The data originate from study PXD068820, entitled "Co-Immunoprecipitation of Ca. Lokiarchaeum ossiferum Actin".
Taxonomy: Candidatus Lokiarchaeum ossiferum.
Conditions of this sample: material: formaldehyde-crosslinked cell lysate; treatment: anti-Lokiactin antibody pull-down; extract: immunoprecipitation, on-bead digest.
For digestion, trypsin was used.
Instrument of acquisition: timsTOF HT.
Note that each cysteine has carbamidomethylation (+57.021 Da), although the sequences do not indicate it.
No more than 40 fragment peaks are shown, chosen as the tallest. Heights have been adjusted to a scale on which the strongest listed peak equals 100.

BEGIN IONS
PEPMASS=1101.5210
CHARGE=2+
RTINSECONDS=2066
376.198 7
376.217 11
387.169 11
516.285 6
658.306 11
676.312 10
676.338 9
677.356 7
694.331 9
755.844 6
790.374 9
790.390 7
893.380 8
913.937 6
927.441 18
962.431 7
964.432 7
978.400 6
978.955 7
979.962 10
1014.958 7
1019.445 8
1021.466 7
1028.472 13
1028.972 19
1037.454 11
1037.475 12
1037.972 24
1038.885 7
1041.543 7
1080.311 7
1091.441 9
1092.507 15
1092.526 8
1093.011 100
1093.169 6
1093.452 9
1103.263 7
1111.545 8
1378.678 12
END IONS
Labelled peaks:
y3 +TQK: 376.217
y5 +HY: 676.338
y6 +N: 790.390
y7 +H: 927.441
y9 +AL: 1111.545
b6: 694.331
b8 +MH: 962.431
b16++: 964.432
b17++ +Q: 1028.472
b6-H2O: 676.312
b17-H2O++: 1019.445
p-H2O++: 1092.507
p-NH3++: 1093.011
b17++ isotope: 1028.972
Likeliest peptide: VFTCSVMHEALHNHYTQK (confidence 0.99)
Molecular formula: C96H144N28O28S2
Calculated mass: 2201.0146 Da
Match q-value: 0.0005
Precursor neutral mass: 2201.027 Da
Cleavage: one end was not made by the enzyme
Order not shown by the fragments: V1-V6, M7-H8, A10-L11, H14-Y15